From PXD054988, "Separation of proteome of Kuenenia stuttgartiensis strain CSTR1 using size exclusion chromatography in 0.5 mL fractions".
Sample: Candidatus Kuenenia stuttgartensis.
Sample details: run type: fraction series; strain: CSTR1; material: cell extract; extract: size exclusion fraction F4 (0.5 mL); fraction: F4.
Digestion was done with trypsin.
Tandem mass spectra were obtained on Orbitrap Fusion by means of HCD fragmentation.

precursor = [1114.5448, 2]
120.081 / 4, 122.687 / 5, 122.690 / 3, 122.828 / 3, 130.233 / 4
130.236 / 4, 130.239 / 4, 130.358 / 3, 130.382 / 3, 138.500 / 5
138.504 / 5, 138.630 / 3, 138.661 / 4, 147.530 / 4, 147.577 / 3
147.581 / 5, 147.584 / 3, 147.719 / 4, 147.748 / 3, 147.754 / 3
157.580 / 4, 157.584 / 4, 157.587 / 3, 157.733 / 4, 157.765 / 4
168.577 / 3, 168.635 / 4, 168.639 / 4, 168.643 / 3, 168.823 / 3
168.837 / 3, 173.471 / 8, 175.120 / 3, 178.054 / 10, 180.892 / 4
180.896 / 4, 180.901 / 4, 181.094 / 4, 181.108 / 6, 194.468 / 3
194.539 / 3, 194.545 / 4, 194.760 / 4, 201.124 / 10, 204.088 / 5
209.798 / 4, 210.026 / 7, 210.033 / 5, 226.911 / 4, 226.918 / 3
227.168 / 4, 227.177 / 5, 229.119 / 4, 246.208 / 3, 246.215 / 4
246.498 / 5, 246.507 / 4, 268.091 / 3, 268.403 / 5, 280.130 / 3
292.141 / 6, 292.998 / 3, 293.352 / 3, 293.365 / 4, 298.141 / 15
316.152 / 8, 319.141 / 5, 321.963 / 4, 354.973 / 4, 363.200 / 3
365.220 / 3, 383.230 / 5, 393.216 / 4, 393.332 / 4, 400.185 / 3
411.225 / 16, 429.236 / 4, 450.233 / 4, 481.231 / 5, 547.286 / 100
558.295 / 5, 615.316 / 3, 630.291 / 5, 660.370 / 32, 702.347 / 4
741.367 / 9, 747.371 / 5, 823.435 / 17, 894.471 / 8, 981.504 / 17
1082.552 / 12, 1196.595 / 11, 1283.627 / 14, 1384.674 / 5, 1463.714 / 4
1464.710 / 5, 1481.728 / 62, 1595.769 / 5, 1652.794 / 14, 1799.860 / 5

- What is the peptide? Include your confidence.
  EVSLFGNPTSNTSAYLPSSTR (prob. 99%)

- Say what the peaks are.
  y1 at 175.120, y3 at 363.200, y4 at 450.233, y5 at 547.286, y6 at 660.370, y7 at 823.435, y8 at 894.471, y9 at 981.504, y10 at 1082.552, y11 at 1196.595, y12 at 1283.627, y13 at 1384.674, y14 at 1481.728, y14++ at 741.367, y15 at 1595.769, y16 at 1652.794, y17 at 1799.860, b2 at 229.119, b3 at 316.152, b4 at 429.236, b7 at 747.371, y14-H2O at 1463.714, y14-NH3 at 1464.710, b3-H2O at 298.141, b4-H2O at 411.225, b5-H2O at 558.295, b6-H2O at 615.316, a2 at 201.124, int FGN at 319.141, int NPTS at 400.185, immonium F at 120.081

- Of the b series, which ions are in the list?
  b2, b3, b4 and b7.